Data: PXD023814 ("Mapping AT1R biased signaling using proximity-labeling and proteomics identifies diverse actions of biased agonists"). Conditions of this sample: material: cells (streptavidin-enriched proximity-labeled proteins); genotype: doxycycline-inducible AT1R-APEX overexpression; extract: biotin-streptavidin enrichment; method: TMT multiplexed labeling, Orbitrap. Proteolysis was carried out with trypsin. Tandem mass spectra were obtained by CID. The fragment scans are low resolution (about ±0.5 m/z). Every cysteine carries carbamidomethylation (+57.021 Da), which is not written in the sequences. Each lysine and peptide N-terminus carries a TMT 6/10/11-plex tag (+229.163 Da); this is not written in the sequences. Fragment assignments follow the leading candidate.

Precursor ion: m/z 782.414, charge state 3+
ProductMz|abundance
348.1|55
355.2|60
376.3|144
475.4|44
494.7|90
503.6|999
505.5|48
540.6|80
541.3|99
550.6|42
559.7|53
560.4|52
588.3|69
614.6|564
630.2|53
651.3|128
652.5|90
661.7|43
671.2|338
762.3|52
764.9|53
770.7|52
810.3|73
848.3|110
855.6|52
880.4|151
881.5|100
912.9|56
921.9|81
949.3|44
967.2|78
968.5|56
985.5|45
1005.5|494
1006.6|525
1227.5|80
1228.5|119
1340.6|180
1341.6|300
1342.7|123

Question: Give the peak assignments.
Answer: 376.3 is y1 +K | 651.3 is y3 +FQ | 1005.5 is y6 +PQE | 503.6 is y6++ | 559.7 is y7++ +I | 880.4 is b5 | 1227.5 is b8 +SME | 614.6 is b8++ | 1340.6 is b9 +I | 671.2 is b9++ | 848.3 is b12++ +PQE | 921.9 is b13++ +F | 762.3 is y4-H2O | 949.3 is b6-H2O | 540.6 is b7-H2O++ | 661.7 is b9-H2O++ | 881.5 is b5 isotope

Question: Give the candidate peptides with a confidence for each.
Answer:
* FFQDISMEIPQEFQK (99%)

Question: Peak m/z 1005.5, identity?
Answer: At m/z 1005.5 the ion is y6, which denotes the last 6 residues (PQEFQK), charge 1+.

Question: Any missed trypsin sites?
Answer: No missed cleavages.

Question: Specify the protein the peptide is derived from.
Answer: Secretory carrier-associated membrane protein 3 (SCAMP3, O14828), residues 148 to 162.